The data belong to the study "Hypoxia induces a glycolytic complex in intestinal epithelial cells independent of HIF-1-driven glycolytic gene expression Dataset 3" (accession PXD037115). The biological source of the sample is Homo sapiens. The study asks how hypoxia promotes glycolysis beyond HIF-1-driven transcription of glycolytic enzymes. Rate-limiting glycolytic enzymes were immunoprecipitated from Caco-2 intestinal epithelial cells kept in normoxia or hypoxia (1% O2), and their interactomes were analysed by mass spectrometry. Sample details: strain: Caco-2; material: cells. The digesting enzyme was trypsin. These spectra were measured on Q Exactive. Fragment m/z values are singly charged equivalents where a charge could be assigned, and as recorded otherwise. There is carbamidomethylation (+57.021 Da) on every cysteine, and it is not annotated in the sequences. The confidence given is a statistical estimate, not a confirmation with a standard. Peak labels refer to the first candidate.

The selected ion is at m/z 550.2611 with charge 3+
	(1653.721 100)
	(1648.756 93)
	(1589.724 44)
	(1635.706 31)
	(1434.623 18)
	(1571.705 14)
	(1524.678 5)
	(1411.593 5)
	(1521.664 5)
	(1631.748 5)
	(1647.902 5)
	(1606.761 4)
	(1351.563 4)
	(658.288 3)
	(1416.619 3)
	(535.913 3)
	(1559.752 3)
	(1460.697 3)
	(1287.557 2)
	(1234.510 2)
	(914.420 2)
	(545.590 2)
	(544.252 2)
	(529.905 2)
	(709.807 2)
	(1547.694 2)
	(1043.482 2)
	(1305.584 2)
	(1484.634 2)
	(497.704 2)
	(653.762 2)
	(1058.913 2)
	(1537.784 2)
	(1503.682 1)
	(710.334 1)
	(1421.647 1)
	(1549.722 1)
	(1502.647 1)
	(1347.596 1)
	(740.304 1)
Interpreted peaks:
- p-H2O+++, 544.252
- b7, 914.420
- b8, 1043.482
- y11-H2O, 1287.557
- y11, 1305.584
- y12-H2O, 1416.619
- y12, 1434.623
- b13-H2O, 1484.634
- b13, 1502.647
- y13, 1547.694
- p, 1648.756
Rank 1: TIEKFEKEAAEMGK + a potassium ion in place of a proton (+37.956 Da) (site open)
Reliability: low
Measured neutral mass: 1647.761 Da